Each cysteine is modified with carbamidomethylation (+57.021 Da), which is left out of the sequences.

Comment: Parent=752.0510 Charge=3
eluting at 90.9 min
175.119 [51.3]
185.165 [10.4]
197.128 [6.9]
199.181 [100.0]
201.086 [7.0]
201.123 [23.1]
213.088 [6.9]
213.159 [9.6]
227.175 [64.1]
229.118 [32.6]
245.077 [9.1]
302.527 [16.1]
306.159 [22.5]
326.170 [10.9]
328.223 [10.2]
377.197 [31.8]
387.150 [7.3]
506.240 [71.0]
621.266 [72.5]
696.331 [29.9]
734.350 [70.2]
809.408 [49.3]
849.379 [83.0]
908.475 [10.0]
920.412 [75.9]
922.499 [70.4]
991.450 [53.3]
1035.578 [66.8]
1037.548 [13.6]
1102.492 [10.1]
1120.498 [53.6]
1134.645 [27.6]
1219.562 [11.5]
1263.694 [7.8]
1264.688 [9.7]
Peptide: ILTASDHALLVEAADLDEAMR
Certainty: firm, 99%
PTMs: none
Calculated mass: 2253.1311 Da
Error: +0.0 ppm
Share of listed intensity explained: 92%
Measured neutral mass: 2253.131 Da
Labelled peaks:
175.119 [51.3] "y1"
185.165 [10.4] "internal-LV-CO"
197.128 [6.9] "unknown"
199.181 [100.0] "a2"
201.086 [7.0] "internal-EA"
201.123 [23.1] "internal-VE-CO"
213.088 [6.9] "unknown"
213.159 [9.6] "internal-LV"
227.175 [64.1] "b2"
229.118 [32.6] "internal-VE"
245.077 [9.1] "internal-DE"
302.527 [16.1] "unknown"
306.159 [22.5] "y2"
326.170 [10.9] "unknown"
328.223 [10.2] "b3"
377.197 [31.8] "y3"
387.150 [7.3] "internal-EAAD"
506.240 [71.0] "y4"
621.266 [72.5] "y5"
696.331 [29.9] "unknown"
734.350 [70.2] "y6"
809.408 [49.3] "b8"
849.379 [83.0] "y7"
908.475 [10.0] "unknown"
920.412 [75.9] "y8"
922.499 [70.4] "b9"
991.450 [53.3] "y9"
1035.578 [66.8] "b10"
1037.548 [13.6] "unknown"
1102.492 [10.1] "y10-H2O"
1120.498 [53.6] "y10"
1134.645 [27.6] "b11"
1219.562 [11.5] "y11"
1263.694 [7.8] "b12"
1264.688 [9.7] "b12 iso1"

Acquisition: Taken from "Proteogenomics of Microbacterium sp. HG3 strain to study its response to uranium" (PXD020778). The sample was obtained from Microbacterium sp. Recorded for this sample: strain: HG3. Proteins were digested with trypsin. Instrument for these spectra: Q Exactive HF.